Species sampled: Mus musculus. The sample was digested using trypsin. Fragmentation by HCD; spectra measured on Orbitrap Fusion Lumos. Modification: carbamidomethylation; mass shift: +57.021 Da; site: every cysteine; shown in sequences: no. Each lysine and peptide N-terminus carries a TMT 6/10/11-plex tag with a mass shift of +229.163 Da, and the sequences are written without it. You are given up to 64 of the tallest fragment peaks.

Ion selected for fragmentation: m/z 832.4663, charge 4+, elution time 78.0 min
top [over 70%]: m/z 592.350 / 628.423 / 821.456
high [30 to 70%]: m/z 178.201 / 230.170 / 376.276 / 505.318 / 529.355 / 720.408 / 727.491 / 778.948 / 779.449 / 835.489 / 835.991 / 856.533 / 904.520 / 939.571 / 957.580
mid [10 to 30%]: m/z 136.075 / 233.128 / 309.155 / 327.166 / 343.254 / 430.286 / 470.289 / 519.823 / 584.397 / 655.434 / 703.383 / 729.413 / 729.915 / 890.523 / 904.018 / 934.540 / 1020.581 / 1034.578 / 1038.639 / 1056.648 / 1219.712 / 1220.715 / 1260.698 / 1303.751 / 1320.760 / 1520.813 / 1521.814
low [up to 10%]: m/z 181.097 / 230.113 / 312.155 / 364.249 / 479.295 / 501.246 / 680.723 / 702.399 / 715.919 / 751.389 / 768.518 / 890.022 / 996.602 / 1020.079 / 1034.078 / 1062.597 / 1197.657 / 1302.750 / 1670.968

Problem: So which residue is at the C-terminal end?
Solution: K = lysine.

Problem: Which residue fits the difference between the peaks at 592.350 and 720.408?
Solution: The residue matching the gap of 128.058 is glutamine (Q), residue mass 128.059.

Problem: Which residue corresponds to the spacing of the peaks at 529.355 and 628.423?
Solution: With a residue mass of 99.068, valine (V) matches the gap of 99.068.

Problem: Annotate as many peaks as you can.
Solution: 376.28 is y1 +K; 505.32 is y2 +E; 592.35 is y3 +S; 720.41 is y4 +Q; 821.46 is y5 +T; 934.54 is y6 +I; 1062.60 is y7 +Q; 1260.70 is y9 +PT; 1520.81 is y11 +PY; 703.38 is y16³⁺; 343.25 is b1 +I; 430.29 is b2 +S; 529.36 is b3 +V; 628.42 is b4 +V; 727.49 is b5 +V; 856.53 is b6 +E; 957.58 is b7 +T; 1056.65 is b8 +V; 1219.71 is b9 +Y; 1320.76 is b10 +T; 729.41 is b11²⁺ +H; 778.95 is b12²⁺ +V; 835.49 is b13²⁺ +L; 904.02 is b14²⁺ +H; 1034.08 is b16²⁺ +PY; 702.40 is y4-H2O; 939.57 is b7-H2O; 1038.64 is b8-H2O; 1302.75 is b10-H2O; 230.11 is int. TQ; 309.16 is int. PTQ-H2O; 327.17 is int. PTQ; 501.25 is int. VYTH; 136.08 is imm Y; 230.17 is tag ion; 729.92 is b11²⁺+i; 779.45 is b12²⁺+i; 835.99 is b13²⁺+i; 1220.72 is b9+i; 1303.75 is b10-H2O+i; 1521.81 is y11+i

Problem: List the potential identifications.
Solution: ISVVVETVYTHVLHPYPTQITQSEK
Confidence: 99%

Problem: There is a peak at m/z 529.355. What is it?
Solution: The peak at m/z 529.355 is the ion b3, which here means the first 3 residues (ISV), charge 1+.

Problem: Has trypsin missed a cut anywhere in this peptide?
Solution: Missed sites: 0.

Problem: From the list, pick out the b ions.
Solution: b1, b2, b3, b4, b5, b6, b7, b8, b9, b10, b11, b12, b13, b14 and b16.

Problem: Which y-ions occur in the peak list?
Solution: y1, y2, y3, y4, y5, y6, y7, y9, y11 and y16.